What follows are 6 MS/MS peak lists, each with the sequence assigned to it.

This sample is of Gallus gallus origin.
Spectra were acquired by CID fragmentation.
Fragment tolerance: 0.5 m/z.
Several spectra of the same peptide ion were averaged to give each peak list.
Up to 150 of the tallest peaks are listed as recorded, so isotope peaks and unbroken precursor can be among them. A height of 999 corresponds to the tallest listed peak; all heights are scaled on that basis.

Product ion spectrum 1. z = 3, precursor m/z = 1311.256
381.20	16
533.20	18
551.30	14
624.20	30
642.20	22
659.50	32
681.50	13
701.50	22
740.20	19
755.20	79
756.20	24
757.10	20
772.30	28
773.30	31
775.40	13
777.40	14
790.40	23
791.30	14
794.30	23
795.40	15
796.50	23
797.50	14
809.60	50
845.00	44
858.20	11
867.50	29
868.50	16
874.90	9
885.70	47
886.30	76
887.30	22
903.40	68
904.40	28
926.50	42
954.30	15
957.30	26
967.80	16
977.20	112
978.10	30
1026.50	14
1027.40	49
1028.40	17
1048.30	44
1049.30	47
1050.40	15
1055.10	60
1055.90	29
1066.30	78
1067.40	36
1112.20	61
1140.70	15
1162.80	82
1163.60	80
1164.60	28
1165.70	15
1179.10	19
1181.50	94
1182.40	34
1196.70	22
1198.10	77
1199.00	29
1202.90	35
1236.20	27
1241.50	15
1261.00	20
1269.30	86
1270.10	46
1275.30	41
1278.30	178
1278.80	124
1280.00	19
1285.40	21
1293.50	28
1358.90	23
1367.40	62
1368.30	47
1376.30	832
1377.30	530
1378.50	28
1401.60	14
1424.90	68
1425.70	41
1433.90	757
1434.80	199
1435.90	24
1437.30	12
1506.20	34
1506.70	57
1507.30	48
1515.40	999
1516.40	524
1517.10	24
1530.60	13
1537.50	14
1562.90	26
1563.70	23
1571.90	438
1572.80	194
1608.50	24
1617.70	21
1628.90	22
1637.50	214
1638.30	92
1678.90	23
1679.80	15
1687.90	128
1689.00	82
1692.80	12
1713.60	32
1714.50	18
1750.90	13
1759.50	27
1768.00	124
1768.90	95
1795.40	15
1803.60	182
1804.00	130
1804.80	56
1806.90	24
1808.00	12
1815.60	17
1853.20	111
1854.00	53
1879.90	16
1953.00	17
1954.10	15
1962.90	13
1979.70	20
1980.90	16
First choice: QVVAC(+57.02)TMIYDPVC(+57.02)ATNGVTYASEC(+57.02)TLC(+57.02)AHNLEQR
Probability: 99%
Calculated mass: 3930.7467 Da | Explained intensity: 54% | Source protein: Ovoinhibitor (SPINK5, P10184) | Taxon: Gallus gallus
Peak annotations: y6 796.50, y7 867.50, y8 1027.40, y13 1617.70, y14^2 845.00, y15^2 926.50, y16^2 977.20, y18^2 1055.10, y19^2 1112.20, y20^2 1162.80, y21^2 1198.10, y22^2 1278.30, y24^2 1376.30, y25^2 1433.90, y26^2 1515.40, y27^2 1571.90, y29^2 1687.90, y30^2 1768.00, y31^2 1803.60, y32^2 1853.20, b7 790.40, b8 903.40, b10 1181.50, y22-18^2 1269.30, b7-18 772.30, b7-17 773.30, b8-17 886.30, y28^2 or b29^2 1637.50, b7 M+1 791.30, y6 M+1 797.50, y7 M+1 868.50, b8-17 M+1 887.30, b8 M+1 904.40, y8 M+1 1028.40, b10 M+1 1182.40

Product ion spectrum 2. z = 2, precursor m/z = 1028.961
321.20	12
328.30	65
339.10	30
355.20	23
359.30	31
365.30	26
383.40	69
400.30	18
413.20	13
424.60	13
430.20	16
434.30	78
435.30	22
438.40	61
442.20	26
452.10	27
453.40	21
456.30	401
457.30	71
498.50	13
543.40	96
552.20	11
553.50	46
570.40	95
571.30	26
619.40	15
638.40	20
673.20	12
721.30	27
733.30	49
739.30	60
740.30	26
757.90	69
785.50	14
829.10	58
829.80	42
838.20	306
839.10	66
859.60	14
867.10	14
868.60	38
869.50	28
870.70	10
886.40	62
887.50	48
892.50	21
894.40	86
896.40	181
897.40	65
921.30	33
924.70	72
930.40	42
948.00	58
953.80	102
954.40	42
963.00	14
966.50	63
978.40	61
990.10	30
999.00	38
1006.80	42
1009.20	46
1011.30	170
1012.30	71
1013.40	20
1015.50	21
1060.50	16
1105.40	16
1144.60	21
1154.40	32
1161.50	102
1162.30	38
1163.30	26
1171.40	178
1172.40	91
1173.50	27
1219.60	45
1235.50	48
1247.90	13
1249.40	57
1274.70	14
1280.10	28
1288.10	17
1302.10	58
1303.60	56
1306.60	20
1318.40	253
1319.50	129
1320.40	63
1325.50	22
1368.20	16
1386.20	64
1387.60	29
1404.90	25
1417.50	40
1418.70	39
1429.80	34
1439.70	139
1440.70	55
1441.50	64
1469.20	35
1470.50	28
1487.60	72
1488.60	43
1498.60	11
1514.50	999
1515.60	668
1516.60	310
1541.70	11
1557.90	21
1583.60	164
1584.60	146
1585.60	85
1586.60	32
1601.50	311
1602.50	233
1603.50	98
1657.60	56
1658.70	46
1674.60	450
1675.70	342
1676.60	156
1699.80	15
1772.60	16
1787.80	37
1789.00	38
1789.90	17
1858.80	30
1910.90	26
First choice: TPAIC(+57.02)PVFC(+57.02)DYYNPPDK
Probability: 99%
Calculated mass: 2055.9070 Da | Explained intensity: 65% | Source protein: Mucin-5B (MUC5B, Q98UI9) | Taxon: Gallus gallus
Peak annotations: y3 359.30, y4 456.30, y5 570.40, y6 733.30, y7 896.40, y8 1011.30, y9 1171.40, y10 1318.40, y11 1417.50, y12 1514.50, y12^2 757.90, y13 1674.60, y13^2 838.20, y14 1787.80, y14^2 894.40, y15 1858.80, y16^2 978.40, b5 543.40, b7 739.30, b8 886.40, b10 1161.50, b12 1487.60, b13 1601.50, b16 1910.90, y9-17 1154.40, y13-17 1657.60, b4-18 365.30, b7-18 721.30, b11-18 1306.60, b13-18 1583.60, a4 355.20, y4 M+1 457.30, y5 M+1 571.30, b7 M+1 740.30, y7 M+1 897.40, y8 M+1 1012.30, b10 M+1 1162.30, y9 M+1 1172.40, y10 M+1 1319.50, y11 M+1 1418.70, b12 M+1 1488.60, y12 M+1 1515.60, b13 M+1 1602.50, y13-17 M+1 1658.70, y13 M+1 1675.70, y14 M+1 1789.00

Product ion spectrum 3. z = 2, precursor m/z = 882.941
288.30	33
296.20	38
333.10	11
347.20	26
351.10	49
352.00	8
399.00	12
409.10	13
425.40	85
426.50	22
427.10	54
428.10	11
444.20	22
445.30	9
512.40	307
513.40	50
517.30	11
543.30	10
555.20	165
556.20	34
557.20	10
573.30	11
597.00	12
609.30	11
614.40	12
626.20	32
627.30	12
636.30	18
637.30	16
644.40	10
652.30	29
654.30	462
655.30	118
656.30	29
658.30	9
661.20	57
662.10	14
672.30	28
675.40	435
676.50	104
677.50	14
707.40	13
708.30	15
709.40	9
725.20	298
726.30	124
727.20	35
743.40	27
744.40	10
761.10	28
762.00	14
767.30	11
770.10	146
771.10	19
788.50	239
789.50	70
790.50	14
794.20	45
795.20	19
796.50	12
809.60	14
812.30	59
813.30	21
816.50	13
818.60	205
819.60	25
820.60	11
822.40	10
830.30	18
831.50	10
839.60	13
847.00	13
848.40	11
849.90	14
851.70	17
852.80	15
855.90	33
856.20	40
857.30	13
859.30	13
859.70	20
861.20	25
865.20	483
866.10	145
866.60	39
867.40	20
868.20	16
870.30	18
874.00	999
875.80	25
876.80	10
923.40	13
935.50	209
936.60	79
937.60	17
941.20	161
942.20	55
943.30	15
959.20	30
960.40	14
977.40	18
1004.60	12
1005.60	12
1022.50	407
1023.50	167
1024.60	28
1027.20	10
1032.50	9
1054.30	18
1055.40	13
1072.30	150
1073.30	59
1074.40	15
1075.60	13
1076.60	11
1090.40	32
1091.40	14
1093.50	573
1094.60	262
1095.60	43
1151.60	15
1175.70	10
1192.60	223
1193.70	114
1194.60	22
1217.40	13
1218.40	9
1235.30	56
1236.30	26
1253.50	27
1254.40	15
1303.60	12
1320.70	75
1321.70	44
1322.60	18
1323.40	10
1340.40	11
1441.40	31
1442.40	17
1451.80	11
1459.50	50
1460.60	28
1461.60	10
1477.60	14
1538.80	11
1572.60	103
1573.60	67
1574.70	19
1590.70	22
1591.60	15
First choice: EPSMQVASFIYSHLR
Probability: 99%
Calculated mass: 1763.8665 Da | Explained intensity: 66% | Source protein: Vitellogenin-1 (VTG1, P87498) | Taxon: Gallus gallus
Peak annotations: y2 288.30, y3 425.40, y4 512.40, y5 675.40, y6 788.50, y7 935.50, y8 1022.50, y9 1093.50, y10 1192.60, y11 1320.70, y13^2 770.10, y14^2 818.60, b6 672.30, b7 743.40, b10 1090.40, b11 1253.50, b14 1590.70, b3-18 296.20, b4-18 427.10, b5-18 555.20, b6-18 654.30, b7-18 725.20, b8-18 812.30, b14-18 1572.60, precursor-18^2 874.00, y3 M+1 426.50, b4-18 M+1 428.10, y4 M+1 513.40, y5 M+1 676.50, b7 M+1 744.40, y6 M+1 789.50, y7 M+1 936.60, y8 M+1 1023.50, b10 M+1 1091.40, y9 M+1 1094.60, y10 M+1 1193.70, b11 M+1 1254.40, y11 M+1 1321.70, b14-18 M+1 1573.60, b14 M+1 1591.60

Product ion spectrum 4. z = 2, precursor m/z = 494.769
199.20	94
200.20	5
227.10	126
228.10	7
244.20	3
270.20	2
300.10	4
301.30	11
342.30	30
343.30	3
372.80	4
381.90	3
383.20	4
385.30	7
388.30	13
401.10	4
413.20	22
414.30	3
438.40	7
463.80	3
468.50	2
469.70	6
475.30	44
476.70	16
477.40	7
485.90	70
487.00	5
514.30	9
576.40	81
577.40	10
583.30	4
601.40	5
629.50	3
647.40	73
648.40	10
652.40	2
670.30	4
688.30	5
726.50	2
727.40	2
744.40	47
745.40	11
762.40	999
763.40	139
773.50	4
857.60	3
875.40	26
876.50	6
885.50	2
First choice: IIDATSSGPK
Probability: 99%
Calculated mass: 987.5237 Da | Explained intensity: 91%
Peak annotations: y5 475.30, y6 576.40, y7 647.40, y8 762.40, y9 875.40, b3 342.30, b4 413.20, y8-18 744.40, a2 199.20, b2 or y2-17 227.10, precursor-18^2 485.90, b4 M+1 414.30, y6 M+1 577.40, y7 M+1 648.40, y8 M+1 763.40, y9 M+1 876.50

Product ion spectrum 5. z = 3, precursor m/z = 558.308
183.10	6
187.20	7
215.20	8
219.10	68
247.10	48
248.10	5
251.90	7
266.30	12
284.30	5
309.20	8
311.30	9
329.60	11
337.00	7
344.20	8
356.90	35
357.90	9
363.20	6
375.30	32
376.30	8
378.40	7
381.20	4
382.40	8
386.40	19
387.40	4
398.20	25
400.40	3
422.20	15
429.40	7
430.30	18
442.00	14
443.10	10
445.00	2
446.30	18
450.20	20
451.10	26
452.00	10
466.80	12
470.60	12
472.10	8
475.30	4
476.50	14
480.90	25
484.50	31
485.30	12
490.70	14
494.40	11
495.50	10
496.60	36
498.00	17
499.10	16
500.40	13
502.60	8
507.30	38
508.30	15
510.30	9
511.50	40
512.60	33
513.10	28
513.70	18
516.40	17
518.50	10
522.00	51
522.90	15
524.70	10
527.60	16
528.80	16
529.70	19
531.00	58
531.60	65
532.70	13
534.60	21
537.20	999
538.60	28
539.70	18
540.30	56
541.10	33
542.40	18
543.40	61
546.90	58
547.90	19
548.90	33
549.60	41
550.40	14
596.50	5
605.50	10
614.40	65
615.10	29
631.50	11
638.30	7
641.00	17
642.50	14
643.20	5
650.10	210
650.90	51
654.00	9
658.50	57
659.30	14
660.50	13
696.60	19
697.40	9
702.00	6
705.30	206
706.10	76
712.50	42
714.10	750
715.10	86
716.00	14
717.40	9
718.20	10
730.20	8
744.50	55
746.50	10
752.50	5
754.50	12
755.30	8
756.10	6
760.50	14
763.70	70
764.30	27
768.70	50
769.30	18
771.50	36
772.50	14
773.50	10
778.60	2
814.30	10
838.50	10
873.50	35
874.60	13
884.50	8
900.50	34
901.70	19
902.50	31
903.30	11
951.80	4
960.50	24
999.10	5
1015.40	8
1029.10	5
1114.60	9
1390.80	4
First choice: M(+15.99)VQAITLEIFLNHK
Probability: 99%
Calculated mass: 1671.9018 Da | Explained intensity: 34% | Source protein: Vitellogenin-1 (VTG1, P87498) | Taxon: Gallus gallus
Peak annotations: y3 398.20, y4 511.50, y5 658.50, y6 771.50, y7 900.50, y7^2 451.10, y8^2 507.30, y10^2 614.40, y11^2 650.10, y12^2 714.10, y13^2 763.70, b2 247.10, b3 375.30, b8 902.50, y12-18^2 705.30, b3 M+1 376.30, y6 M+1 772.50

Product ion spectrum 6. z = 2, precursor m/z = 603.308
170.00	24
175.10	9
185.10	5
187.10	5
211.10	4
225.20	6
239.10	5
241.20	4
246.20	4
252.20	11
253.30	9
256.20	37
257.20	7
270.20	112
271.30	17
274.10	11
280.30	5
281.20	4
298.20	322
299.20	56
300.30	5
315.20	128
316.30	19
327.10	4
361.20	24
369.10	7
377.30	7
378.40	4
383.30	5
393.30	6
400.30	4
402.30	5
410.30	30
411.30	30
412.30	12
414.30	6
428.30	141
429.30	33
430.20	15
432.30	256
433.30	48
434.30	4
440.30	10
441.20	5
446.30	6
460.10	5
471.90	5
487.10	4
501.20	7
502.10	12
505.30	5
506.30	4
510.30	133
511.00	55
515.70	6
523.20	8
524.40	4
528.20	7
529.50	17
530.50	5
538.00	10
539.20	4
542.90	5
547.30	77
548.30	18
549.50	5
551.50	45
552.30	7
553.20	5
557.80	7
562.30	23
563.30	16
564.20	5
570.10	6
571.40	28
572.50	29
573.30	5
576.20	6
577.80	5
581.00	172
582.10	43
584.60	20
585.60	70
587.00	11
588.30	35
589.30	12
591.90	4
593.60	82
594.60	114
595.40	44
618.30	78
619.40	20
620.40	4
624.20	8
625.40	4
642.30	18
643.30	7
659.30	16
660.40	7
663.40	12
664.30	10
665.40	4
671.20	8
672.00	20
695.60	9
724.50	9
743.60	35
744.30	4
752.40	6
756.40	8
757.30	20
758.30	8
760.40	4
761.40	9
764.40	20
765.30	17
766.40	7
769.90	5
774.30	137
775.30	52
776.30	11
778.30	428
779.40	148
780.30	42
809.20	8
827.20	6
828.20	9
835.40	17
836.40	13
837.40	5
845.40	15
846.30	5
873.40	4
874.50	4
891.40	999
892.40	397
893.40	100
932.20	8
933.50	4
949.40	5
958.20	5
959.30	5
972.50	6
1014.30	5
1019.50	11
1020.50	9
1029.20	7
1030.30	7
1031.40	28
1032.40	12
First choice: WKLC(+57.02)ADASVR
Probability: 99%
Calculated mass: 1204.6023 Da | Explained intensity: 68% | Source protein: Vitellogenin-2 (VTG2, P02845) | Taxon: Gallus gallus
Peak annotations: y3 361.20, y4 432.30, y5 547.30, y6 618.30, y7 778.30, y8 891.40, y9^2 510.30, b2 315.20, b3 428.30, b4 588.30, b6 774.30, b9 1031.40, y2-18 256.20, b2-17 298.20, b3-18 410.30, b4-17 571.40, b6-17 757.30, precursor-18^2 594.60, b3 M+1 429.30, y4 M+1 433.30, y5 M+1 548.30, b4 M+1 589.30, y6 M+1 619.40, b6-17 M+1 758.30, b6 M+1 775.30, y7 M+1 779.40, y8 M+1 892.40, b9 M+1 1032.40